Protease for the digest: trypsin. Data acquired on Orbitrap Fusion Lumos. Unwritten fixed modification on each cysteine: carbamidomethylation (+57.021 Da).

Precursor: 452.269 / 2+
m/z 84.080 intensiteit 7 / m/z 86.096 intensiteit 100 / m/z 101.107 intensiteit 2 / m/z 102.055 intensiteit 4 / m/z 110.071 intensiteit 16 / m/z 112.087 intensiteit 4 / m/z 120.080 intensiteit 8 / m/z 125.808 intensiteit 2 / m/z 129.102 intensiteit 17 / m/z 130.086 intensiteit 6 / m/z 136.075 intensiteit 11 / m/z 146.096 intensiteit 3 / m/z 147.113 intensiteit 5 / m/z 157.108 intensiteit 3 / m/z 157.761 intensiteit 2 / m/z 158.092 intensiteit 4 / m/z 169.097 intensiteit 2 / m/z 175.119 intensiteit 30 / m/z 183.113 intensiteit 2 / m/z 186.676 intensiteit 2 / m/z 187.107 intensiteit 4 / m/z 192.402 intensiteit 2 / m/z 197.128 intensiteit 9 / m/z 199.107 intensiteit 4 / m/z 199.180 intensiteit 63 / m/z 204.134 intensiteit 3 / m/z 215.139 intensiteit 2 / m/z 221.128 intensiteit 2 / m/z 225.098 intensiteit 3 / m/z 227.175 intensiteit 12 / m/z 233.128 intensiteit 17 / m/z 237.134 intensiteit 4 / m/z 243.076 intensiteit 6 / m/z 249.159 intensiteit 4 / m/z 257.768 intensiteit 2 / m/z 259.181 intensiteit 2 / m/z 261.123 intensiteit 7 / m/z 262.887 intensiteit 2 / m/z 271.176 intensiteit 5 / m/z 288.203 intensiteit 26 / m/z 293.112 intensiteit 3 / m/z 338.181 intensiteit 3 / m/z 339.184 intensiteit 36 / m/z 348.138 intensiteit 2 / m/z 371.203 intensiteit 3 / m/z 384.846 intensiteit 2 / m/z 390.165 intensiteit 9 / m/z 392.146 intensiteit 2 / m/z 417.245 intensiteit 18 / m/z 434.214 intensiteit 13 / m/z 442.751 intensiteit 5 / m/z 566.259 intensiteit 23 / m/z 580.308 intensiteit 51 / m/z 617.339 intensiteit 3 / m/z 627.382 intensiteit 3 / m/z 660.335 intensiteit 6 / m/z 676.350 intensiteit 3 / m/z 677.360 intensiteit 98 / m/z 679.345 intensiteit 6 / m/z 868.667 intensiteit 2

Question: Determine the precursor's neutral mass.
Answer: The calculation (m/z − 1.00728) × 2 returns 902.523 Da.

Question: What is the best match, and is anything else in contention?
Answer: IIPYELR (very strong)

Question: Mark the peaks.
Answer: imm(L/I) = 86.10; y_5 = 677.36; a_2 = 199.18; y_4 = 580.31; y_5^2 = 339.18; y_1 = 175.12; y_2 = 288.20; y_3 = 417.25; internal PY-CO = 233.13; b_2 = 227.18; imm(Y) = 136.08; internal PYE = 390.17; internal PY = 261.12; y_5-NH3 = 660.34; y_2-NH3 = 271.18; imm(R-NH3) = 112.09; y_1-NH3 = 158.09; imm(E) = 102.06; internal YE = 293.11; y_1-H2O = 157.11